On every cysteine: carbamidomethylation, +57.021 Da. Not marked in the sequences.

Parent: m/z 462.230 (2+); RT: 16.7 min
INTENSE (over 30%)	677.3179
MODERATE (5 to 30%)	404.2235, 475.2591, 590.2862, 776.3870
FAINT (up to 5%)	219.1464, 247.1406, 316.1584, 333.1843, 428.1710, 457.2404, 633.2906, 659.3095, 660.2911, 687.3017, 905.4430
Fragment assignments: 333.18 [y3 +TGR]; 404.22 [y4 +A]; 475.26 [y5 +A]; 590.29 [y6 +D]; 677.32 [y7 +S]; 776.39 [y8 +V]; 247.14 [b2 +FV]; 316.16 [y3-NH3]; 659.31 [y7-H2O]; 660.29 [y7-NH3]; 219.15 [a2]
Assignment: FVSDAATGR, firm, 99%
Modifications: none | Intensity explained: 95% | Bonds covered: 6 of 8 | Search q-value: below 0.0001 | Protein: Phosphate-binding protein (CCNA_01583, A0A0H3C9T4) | Protein's organism: Caulobacter vibrioides | Observed mass: 922.445 Da

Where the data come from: The sample comes from Caulobacter vibrioides NA1000. Conditions of this sample: strain: NA1000; medium: PYE. Enzyme: trypsin. These spectra were measured on timsTOF Pro.